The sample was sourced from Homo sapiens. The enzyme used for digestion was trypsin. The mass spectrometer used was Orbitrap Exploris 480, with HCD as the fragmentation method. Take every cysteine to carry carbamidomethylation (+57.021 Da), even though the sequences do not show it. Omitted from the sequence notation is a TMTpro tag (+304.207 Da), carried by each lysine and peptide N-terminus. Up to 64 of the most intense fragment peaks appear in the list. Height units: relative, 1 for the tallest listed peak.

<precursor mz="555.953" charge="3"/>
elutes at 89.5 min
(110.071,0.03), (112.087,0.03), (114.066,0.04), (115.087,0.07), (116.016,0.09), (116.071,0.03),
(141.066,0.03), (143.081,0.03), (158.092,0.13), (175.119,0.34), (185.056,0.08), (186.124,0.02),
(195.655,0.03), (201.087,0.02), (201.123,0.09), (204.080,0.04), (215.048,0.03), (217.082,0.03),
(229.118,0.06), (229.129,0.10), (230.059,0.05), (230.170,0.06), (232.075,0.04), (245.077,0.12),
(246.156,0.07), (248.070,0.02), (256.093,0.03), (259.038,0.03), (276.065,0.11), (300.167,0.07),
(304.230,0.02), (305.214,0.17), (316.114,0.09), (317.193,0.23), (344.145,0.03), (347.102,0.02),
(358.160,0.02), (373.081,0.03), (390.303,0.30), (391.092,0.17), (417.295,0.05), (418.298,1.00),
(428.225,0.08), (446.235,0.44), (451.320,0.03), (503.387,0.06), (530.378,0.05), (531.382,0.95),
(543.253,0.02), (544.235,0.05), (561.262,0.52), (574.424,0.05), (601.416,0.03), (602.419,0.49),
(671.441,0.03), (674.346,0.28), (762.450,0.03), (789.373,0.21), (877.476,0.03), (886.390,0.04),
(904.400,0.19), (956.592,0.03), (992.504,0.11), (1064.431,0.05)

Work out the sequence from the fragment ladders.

With a charge of 3+, the precursor at m/z 555.953 amounts to 1664.837 Da as a neutral molecule.

y ladder, read from the C-terminal end, beginning with water plus a proton (19.018):
y1 175.119: +156.101 = R
y2 246.156: +71.037 = A
y3 317.193: +71.037 = A
y4 446.235: +129.042 = E
y5 561.262: +115.027 = D
y6 674.346: +113.084 = L/I
y7 789.373: +115.027 = D
y8 904.400: +115.027 = D
y9 1064.431: +160.031 = C(+57.02)
What is left from the last y ion to MH+: 601.41 = a gap of unknown composition

b ions in order from the N-terminus, measured from a proton (1.007):
b1 418.298: +417.291 = L/I with the terminal +304.21
b2 531.382: +113.084 = L/I
b3 602.419: +71.037 = A
b4 762.450: +160.031 = C(+57.02)
b5 877.476: +115.026 = D
b6 992.504: +115.028 = D

The matched sequence, ILACDDLDEAAR, has a theoretical mass of 1664.836 Da. These steps cannot tell L from I.

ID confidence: 0.99
What each peak is: 112.09 imm(R-NH3) | 115.09 internal AA-CO | 143.08 internal AA | 158.09 y1-NH3+ | 175.12 y1+ | 201.09 internal EA | 201.12 internal DL-CO | 204.08 internal AC-CO | 217.08 internal DE-CO | 229.12 internal DL | 229.13 y2-NH3+ | 232.08 internal AC | 245.08 internal DE | 246.16 y2+ | 248.07 internal CD-CO | 276.07 internal CD | 300.17 y3-NH3+ | 305.21 intact tag | 316.11 internal DEA | 317.19 y3+ | 344.15 internal DDL | 347.10 internal ACD | 358.16 internal LDE | 390.30 a1+ | 391.09 internal CDD | 418.30 b1+ | 428.23 y4-H2O+ | 446.24 y4+ | 503.39 a2+ | 531.38 b2+ | 543.25 y5-H2O+ | 544.24 y5-NH3+ | 561.26 y5+ | 574.42 a3+ | 602.42 b3+ | 674.35 y6+ | 762.45 b4+ | 789.37 y7+ | 877.48 b5+ | 886.39 y8-H2O+ | 904.40 y8+ | 992.50 b6+ | 1064.43 y9+